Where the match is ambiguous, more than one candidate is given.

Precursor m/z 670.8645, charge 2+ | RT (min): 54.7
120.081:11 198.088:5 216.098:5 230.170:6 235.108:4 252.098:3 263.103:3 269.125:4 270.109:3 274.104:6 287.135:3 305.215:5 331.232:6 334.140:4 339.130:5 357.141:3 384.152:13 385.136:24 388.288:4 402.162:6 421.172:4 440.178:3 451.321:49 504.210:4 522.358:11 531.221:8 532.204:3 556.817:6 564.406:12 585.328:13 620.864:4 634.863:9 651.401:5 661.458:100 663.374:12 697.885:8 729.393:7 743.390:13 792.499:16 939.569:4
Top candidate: QSADFMPLK[+304.2071] [very strong]
Error: +1.0 ppm
Matched intensity: 70%
Bond coverage: 7 of 8
Organism: Mus musculus
Measured neutral mass: 1339.714 Da
Order not fixed by the main ion series: Q1-S2
Identified fragments:
ion	m/z
y(3)+	661.458
y(1)+	451.321
b(4)-NH3+	385.136
y(4)+	792.499
b(4)-H2O+	384.152
y(2)+	564.406
Imm-F	120.081
b(5)-H2O+	531.221
int(SAD)	274.104
b(4)+	402.162
b(2)+	216.098
b(2)-H2O+	198.088
whole tag	305.215
b(3)-H2O+	269.125
y(5)+	939.569
int(DF-CO)	235.108
int(SADF)	421.172
int(ADF)	334.140
int(DF)	263.103
b(3)-NH3+	270.109
b(3)+	287.135
b(5)-NH3+	532.204

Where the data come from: Sample source (organism): Mus musculus. Sample details: material: heart. Peptides were generated by digestion with trypsin. The mass spectrometer used was Orbitrap Fusion Lumos, with HCD as the fragmentation method.